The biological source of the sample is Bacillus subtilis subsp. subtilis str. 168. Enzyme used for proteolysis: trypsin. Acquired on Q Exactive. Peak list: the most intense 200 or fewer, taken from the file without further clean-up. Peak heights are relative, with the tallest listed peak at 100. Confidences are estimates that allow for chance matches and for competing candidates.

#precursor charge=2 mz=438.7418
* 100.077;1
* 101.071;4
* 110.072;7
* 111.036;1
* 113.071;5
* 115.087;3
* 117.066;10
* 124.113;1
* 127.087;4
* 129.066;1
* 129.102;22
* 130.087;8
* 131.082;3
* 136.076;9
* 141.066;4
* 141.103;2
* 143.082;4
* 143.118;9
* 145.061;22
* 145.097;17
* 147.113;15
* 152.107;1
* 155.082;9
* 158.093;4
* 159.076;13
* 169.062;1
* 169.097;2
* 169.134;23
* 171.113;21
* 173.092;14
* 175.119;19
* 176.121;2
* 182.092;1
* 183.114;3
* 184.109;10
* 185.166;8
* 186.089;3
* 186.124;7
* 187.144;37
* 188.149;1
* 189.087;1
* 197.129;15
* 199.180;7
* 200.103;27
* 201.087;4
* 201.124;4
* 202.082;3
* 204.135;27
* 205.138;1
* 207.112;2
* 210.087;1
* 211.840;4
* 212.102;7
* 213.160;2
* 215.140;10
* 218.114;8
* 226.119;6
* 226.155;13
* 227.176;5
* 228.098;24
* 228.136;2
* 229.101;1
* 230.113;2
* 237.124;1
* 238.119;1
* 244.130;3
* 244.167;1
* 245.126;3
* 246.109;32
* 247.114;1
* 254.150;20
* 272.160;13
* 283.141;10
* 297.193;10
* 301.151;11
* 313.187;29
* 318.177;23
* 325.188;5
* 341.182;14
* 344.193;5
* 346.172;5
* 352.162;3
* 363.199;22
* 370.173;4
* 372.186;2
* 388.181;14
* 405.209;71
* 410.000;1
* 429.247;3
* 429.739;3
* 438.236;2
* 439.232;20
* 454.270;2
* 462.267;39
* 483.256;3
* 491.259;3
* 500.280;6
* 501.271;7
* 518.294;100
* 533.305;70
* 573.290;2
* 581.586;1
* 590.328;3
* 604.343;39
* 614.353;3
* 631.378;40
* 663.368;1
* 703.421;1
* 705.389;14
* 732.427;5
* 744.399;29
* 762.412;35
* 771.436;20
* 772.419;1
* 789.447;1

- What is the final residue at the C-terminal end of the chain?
  Residue: lysine (K).

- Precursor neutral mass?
  Result 875.469 Da; calc: (m/z − 1.00728) × 2.

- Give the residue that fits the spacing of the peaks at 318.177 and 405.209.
  Gap: 87.032 | Match: serine (S) | Residue mass: 87.032

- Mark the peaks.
  147.113: y1 +K, 204.135: y2 +G, 318.177: y3 +N, 405.209: y4 +S, 518.294: y5 +L, 631.378: y6 +L, 732.427: y7 +T, 789.447: y8 +G, 145.061: b2 +SG, 246.109: b3 +T, 129.102: y1-H2O, 130.087: y1-NH3, 186.124: y2-H2O, 301.151: y3-NH3, 388.181: y4-NH3, 500.280: y5-H2O, 501.271: y5-NH3, 614.353: y6-NH3, 771.436: y8-H2O, 772.419: y8-NH3, 228.098: b3-H2O, 341.182: b4-H2O, 454.270: b5-H2O, 117.066: a2, 218.114: a3, 429.739: precursor-H2O²⁺, 254.150: int. GTL-H2O, 272.160: int. GTL, 372.186: int. LSNG, 205.138: y2 isotope, 229.101: b3-H2O isotope, 247.114: b3 isotope

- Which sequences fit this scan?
  SGTLLSNGK [99%]

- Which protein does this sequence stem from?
  Uncharacterized sugar kinase YdjE (ydjE, O34768), residues 232 to 240.

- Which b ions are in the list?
  b2 and b3.

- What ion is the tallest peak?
  At m/z 518.294 the ion is y5, which denotes the last 5 residues (LSNGK), charge 1+.

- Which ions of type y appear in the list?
  y1, y2, y3, y4, y5, y6, y7 and y8.